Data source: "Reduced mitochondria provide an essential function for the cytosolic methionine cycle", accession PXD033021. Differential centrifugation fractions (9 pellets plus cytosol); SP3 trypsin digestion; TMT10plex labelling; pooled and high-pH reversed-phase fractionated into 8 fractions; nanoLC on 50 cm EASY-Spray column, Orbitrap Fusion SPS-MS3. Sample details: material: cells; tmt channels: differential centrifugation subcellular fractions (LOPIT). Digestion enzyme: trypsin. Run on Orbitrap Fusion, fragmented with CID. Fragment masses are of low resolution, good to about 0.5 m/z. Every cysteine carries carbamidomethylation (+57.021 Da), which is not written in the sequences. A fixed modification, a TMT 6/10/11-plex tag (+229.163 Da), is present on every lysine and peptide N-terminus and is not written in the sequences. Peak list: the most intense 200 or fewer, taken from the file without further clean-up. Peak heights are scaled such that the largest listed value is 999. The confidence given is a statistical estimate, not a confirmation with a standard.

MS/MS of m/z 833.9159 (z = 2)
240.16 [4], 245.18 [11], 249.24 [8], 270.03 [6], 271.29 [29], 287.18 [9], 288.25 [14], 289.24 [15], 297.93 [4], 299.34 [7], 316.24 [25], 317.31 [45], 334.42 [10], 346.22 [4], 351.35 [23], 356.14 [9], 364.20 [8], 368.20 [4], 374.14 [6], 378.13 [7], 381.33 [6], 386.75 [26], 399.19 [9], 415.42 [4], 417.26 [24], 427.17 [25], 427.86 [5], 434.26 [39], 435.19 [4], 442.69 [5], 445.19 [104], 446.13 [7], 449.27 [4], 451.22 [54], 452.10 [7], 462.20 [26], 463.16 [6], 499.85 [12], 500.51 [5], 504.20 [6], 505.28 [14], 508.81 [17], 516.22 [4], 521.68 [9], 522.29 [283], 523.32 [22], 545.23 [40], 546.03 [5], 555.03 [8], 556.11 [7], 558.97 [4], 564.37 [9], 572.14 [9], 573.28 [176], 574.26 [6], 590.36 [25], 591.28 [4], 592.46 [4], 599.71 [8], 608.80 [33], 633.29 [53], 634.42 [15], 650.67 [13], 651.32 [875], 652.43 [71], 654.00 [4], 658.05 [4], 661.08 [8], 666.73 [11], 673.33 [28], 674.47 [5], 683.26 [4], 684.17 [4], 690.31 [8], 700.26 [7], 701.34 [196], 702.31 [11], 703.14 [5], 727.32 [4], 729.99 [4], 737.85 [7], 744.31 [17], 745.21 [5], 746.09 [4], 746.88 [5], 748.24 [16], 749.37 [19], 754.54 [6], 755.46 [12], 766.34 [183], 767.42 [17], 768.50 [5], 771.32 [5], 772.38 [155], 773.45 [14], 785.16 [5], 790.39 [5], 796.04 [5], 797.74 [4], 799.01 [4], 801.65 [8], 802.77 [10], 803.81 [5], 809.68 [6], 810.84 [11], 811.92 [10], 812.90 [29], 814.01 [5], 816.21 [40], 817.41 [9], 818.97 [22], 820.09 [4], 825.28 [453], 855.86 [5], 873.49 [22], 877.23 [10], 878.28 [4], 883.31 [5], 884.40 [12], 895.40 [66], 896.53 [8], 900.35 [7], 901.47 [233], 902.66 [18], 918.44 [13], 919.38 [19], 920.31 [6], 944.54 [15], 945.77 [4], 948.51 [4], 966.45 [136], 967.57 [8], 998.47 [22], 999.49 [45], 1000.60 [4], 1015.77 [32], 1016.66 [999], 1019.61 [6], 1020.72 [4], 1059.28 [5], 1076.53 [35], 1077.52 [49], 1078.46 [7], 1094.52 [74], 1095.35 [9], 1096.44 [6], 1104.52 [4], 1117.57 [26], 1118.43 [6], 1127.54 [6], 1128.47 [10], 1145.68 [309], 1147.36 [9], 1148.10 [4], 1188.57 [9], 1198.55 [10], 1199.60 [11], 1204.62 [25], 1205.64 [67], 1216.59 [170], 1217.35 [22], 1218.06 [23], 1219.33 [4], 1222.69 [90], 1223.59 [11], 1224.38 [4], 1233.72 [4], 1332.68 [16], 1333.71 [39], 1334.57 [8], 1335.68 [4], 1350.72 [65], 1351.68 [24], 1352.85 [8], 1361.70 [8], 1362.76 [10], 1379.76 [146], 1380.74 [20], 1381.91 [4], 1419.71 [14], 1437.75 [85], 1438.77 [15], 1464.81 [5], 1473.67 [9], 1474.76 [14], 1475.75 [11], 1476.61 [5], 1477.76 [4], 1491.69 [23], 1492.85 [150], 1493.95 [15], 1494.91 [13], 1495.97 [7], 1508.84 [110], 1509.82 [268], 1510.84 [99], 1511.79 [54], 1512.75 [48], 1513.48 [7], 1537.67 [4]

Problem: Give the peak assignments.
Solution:
mz,ion
317.31,b1
417.26,a2
427.17,b2-H2O
434.26,y3-NH3
435.19,y3-NH3 iso1
445.19,b2
446.13,b2 iso1
451.22,y3
452.10,y3 iso1
522.29,y4
523.32,y4 iso1
545.23,a3
573.28,b3
574.26,b3 iso1
633.29,y5-H2O
634.42,y5-H2O iso1
651.32,y5
652.43,y5 iso1
673.33,a4
701.34,b4
702.31,b4 iso1
766.34,y6
767.42,y6 iso1
772.38,b5
773.45,b5 iso1
825.28,parent-H2O^2
873.49,a6
895.40,y7
896.53,y7 iso1
901.47,b6
902.66,b6 iso1
966.45,y8
967.57,y8 iso1
998.47,b7-H2O
999.49,b7-NH3
1000.60,b7-NH3 iso1
1016.66,b7
1076.53,y9-H2O
1077.52,y9-NH3
1078.46,y9-NH3 iso1
1094.52,y9
1095.35,y9 iso1
1117.57,a8
1145.68,b8
1204.62,y10-H2O
1205.64,y10-NH3
1216.59,b9
1222.69,y10
1223.59,y10 iso1
1350.72,y11
1379.76,b10
1380.74,b10 iso1
1492.85,b11
1493.95,b11 iso1

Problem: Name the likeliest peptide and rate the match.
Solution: SQQQAEDEAYLR
How sure: 0.99

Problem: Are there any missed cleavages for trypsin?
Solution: It has none.